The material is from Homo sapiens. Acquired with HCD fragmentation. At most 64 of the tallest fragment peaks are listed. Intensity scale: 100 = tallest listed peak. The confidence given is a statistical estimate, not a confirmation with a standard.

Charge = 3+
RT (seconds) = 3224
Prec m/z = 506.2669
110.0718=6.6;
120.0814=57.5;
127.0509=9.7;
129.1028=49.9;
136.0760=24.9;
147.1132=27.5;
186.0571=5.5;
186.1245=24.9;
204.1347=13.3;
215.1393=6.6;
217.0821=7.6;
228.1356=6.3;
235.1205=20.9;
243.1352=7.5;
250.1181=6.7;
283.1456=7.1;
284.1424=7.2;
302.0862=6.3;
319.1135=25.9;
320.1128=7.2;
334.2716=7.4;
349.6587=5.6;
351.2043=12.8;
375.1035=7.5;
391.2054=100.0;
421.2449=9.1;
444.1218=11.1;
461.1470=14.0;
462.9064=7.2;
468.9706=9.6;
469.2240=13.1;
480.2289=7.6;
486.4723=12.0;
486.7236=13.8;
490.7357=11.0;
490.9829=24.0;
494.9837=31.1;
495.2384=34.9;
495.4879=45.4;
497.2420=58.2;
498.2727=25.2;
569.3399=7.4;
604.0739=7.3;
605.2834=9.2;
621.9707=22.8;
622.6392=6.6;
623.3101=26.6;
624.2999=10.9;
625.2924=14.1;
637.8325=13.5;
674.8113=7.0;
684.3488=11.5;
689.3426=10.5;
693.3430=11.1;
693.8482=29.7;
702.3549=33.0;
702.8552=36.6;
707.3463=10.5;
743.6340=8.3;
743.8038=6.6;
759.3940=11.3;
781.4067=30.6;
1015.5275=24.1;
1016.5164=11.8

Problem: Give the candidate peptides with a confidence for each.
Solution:
1) IEMKPHPWFFGK	very high

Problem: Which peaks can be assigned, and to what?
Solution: Imm-H 110.0718, Imm-F 120.0814, y1-H2O 129.1028, y1 147.1132, y2-H2O 186.1245, y2 204.1347, a2 215.1393, b2 243.1352, y3 351.2043, y6++ 391.2054, y4 498.2727, y10++ 637.8325, y5 684.3488, y11-H2O++ 693.3430, y11-NH3++ 693.8482, y11++ 702.3549, y11++ iso1 702.8552, y6 781.4067, y8 1015.5275

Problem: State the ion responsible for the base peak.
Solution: Ion: y6++. m/z: 391.2054. Corresponds to the last 6 residues (PWFFGK), charge 2+.

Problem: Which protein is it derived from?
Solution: Growth factor receptor-bound protein 2 (GRB2, P62993), residues 53 to 64.